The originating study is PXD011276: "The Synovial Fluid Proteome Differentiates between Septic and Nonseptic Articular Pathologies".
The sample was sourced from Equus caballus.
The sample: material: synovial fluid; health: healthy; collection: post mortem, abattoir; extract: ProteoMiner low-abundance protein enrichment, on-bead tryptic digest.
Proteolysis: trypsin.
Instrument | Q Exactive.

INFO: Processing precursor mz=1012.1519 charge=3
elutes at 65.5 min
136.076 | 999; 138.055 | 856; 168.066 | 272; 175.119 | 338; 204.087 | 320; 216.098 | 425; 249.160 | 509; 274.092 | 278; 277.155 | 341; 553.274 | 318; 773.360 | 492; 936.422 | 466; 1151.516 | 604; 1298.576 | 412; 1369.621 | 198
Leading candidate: LYTSPTWSASITAASQAFSQYGYNTYR - 0.90
Modifications: none
Precursor error: +6.4 ppm
Share of listed intensity explained: 75%
Backbone bonds with an ion: 8 of 26
Precursor neutral mass: 3033.434 Da
Order not fixed by the main ion series: L1-Y2, T3-Q16, S19-Q20, G22-Y23, N24-Y26
Ion assignments:
  175.119 y1
  553.274 y4
  773.360 y6
  936.422 y7
  1151.516 y9
  1298.576 y10
  1369.621 y11
  277.155 b2
  249.160 a2
  216.098 int SQ
  136.076 imm. Y